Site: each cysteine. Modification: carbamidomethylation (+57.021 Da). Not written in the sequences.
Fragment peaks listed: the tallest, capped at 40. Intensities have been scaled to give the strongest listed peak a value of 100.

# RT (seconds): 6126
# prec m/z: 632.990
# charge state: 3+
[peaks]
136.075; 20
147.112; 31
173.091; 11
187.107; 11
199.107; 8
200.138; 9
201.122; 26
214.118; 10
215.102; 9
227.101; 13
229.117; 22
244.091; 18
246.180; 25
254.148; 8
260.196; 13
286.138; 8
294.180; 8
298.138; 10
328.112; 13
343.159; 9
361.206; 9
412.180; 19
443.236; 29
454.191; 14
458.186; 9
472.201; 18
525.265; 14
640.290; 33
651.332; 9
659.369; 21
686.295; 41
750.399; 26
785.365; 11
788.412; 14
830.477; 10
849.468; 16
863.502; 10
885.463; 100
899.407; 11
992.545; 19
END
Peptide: VEGADVDVNLPEANIDVK [0.99]
Formula: C81H133N21O31
Theoretical neutral mass: 1895.9476 Da
Bonds covered: 12 of 17
Precursor neutral mass: 1895.948 Da
Ions assigned: y1 = 147.112, int(DV-CO) = 187.107, int(PE-CO) = 199.107, a2 = 201.122, int(VN) = 214.118, int(DV) = 215.102, int(PE) = 227.101, b2 = 229.117, int(GAD) = 244.091, y2 = 246.180, b3 = 286.138, int(PEA) = 298.138, int(NID) = 343.159, y3 = 361.206, int(PEAN) = 412.180, y8++ = 443.236, b5-H2O = 454.191, b5 = 472.201, int(PEANI) = 525.265, int(PEANID) = 640.290, y6 = 659.369, b7 = 686.295, b8 = 785.365, y7 = 788.412, y8 = 885.463, b9 = 899.407

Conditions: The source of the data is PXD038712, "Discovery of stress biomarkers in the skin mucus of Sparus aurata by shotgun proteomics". The sample derives from Sparus aurata. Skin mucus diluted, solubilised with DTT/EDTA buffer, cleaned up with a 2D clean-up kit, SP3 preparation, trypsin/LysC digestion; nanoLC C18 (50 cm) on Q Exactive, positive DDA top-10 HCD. Recorded for this sample: material: skin mucus; treatment: hypoxia. Cleaved with trypsin. Spectrometer: Q Exactive.